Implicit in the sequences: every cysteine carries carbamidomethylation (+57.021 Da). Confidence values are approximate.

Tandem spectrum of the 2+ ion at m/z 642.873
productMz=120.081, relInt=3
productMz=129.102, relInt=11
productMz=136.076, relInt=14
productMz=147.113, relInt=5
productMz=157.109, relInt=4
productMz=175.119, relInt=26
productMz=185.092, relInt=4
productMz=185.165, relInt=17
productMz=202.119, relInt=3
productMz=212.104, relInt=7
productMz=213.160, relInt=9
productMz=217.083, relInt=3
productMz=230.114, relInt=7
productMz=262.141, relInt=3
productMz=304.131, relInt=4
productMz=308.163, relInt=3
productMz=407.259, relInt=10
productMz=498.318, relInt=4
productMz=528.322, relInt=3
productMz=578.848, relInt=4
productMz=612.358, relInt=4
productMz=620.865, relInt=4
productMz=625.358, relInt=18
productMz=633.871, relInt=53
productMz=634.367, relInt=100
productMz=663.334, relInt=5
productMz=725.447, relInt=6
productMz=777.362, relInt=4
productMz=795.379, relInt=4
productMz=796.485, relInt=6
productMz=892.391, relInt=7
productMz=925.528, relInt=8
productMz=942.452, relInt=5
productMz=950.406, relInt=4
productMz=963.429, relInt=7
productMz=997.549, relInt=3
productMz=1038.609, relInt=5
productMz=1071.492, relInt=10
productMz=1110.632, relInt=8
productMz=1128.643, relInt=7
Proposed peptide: no reliable match
Measured neutral mass: 1283.731 Da

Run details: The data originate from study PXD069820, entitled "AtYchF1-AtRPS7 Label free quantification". The sample is from Arabidopsis thaliana. Conditions of this sample: material: whole seedlings; time: 11 days old. Protease for the digest: trypsin. Instrument used: Orbitrap Fusion Lumos. Fragmentation used: HCD.